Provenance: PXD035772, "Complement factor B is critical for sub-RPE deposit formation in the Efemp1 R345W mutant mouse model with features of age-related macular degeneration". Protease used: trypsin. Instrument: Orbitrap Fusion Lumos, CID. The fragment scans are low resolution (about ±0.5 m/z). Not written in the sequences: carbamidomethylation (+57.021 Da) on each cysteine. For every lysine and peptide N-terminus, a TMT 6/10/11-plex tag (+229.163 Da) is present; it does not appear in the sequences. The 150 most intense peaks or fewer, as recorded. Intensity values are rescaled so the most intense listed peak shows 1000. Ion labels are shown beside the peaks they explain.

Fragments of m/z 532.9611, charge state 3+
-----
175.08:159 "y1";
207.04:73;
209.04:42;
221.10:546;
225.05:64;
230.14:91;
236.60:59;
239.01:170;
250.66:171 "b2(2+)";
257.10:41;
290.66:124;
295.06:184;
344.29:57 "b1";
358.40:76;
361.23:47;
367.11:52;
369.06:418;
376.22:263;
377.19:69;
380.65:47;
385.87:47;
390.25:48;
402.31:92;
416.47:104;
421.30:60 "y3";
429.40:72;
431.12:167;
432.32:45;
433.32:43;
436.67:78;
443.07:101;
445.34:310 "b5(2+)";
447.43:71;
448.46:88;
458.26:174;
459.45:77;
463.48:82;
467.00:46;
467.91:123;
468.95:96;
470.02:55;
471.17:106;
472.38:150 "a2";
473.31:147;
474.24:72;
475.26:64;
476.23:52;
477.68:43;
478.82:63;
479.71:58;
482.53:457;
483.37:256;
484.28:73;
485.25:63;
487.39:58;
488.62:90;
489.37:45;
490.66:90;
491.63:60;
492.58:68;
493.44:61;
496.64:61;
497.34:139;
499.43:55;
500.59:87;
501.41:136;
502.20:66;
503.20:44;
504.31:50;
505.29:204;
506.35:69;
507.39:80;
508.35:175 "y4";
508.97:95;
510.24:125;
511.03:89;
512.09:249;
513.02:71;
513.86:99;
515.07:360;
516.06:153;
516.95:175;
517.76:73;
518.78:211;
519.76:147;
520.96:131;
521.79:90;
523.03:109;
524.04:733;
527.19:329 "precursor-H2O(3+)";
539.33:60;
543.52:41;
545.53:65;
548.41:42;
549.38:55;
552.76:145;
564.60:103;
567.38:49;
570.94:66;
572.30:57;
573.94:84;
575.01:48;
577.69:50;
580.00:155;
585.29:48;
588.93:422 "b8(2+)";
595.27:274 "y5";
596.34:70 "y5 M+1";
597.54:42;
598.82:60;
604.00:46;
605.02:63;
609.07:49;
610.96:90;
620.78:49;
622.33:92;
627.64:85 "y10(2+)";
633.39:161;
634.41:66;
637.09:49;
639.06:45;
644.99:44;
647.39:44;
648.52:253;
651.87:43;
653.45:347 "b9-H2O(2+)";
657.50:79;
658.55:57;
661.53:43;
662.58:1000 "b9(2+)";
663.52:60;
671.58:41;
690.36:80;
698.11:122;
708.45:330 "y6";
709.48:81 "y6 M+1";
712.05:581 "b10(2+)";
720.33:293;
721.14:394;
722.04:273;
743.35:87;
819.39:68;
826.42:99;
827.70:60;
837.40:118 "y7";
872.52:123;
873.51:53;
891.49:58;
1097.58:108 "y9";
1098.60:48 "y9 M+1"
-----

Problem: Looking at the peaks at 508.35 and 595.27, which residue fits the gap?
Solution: Gap of 86.92 observed, consistent with residue mass 87.03 for serine (S).

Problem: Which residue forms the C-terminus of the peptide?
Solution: Arginine, R.

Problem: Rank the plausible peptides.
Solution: NRPYEISSFVR
Estimated confidence: 99%

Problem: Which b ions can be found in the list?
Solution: b1, b2, b5, b8, b9 and b10.